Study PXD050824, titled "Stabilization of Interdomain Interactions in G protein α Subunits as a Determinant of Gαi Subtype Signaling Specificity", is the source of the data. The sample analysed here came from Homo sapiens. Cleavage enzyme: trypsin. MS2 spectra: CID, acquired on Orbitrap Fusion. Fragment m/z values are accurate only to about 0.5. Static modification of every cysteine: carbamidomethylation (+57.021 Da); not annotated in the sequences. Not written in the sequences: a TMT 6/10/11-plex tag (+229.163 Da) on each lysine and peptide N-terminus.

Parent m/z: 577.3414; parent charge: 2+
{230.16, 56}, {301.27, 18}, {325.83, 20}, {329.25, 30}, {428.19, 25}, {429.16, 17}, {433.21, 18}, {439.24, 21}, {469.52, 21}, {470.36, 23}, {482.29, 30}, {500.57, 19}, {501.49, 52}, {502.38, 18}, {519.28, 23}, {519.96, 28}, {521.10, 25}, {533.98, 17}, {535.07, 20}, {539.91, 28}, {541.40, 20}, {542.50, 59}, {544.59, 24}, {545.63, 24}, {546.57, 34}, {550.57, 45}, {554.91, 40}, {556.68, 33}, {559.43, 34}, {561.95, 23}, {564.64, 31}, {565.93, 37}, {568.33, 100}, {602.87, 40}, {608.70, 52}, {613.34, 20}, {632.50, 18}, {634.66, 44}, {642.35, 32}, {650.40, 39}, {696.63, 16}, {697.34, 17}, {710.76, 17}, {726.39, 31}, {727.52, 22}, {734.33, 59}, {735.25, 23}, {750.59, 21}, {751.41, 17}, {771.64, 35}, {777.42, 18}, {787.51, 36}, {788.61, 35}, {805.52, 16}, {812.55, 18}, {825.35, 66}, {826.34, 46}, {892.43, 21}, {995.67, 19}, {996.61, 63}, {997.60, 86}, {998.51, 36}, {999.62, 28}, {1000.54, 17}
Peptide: VVITYSSR
Estimated probability: 99%
Alternative assignments: none in contention
Modifications: only the fixed ones
Formula: C49[13C]4H89N12[15N]O15
Matched intensity: 19%
Source protein: CXADR-like membrane protein (CLMP, Q9H6B4)
Protein positions: 62-69
Taxon: Homo sapiens
Peak labels: 613.34 = y5, 726.39 = y6, 825.35 = y7, 329.25 = b1, 428.19 = b2, 541.40 = b3, 642.35 = b4, 805.52 = b5, 892.43 = b6, 301.27 = a1, 568.33 = precursor-H2O²⁺